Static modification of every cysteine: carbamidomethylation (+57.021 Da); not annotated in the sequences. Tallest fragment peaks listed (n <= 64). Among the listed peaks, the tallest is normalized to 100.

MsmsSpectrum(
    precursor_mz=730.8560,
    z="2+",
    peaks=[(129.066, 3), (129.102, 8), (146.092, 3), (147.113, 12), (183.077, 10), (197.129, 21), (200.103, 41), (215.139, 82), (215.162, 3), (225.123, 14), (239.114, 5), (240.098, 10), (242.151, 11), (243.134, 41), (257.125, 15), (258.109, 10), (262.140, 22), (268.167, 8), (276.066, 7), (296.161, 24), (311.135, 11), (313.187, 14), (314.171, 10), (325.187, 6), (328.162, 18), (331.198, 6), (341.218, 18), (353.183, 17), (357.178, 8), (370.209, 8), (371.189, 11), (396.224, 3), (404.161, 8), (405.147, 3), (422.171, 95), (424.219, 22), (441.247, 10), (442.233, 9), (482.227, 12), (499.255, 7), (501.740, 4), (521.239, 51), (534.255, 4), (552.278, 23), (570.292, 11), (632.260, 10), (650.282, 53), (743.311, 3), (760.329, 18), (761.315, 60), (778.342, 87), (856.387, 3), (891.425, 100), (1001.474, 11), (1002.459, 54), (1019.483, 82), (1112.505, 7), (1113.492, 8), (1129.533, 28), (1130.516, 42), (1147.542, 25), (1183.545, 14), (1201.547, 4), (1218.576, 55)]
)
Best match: ELAQQIQEVCDK, very high, 99%
Modifications: only the fixed ones | Backbone bonds with an ion: 10 of 11
Fragment ions: 147.11 = y1 +K | 262.14 = y2 +D | 422.17 = y3 +C | 521.24 = y4 +V | 650.28 = y5 +E | 778.34 = y6 +Q | 891.43 = y7 +I | 1019.48 = y8 +Q | 1147.54 = y9 +Q | 1218.58 = y10 +A | 243.13 = b2 +EL | 314.17 = b3 +A | 442.23 = b4 +Q | 570.29 = b5 +Q | 129.10 = y1-H2O | 404.16 = y3-H2O | 405.15 = y3-NH3 | 760.33 = y6-H2O | 761.32 = y6-NH3 | 1001.47 = y8-H2O | 1002.46 = y8-NH3 | 1129.53 = y9-H2O | 1130.52 = y9-NH3 | 1201.55 = y10-NH3 | 225.12 = b2-H2O | 296.16 = b3-H2O | 424.22 = b4-H2O | 552.28 = b5-H2O | 215.14 = a2 | 200.10 = AQ internal | 240.10 = QE-H2O internal | 242.15 = QI internal | 257.13 = QQ internal | 258.11 = QE internal | 276.07 = CD internal | 313.19 = LAQ internal | 328.16 = AQQ internal | 357.18 = QEV internal | 370.21 = QQI internal | 441.25 = LAQQ internal | 499.26 = QIQE internal

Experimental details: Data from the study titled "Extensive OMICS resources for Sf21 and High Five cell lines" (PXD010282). The study covers Spodoptera frugiperda and Trichoplusia ni. Cleaved with trypsin. Processing: isotope clusters collapsed and converted to charge 1; other peaks left as measured.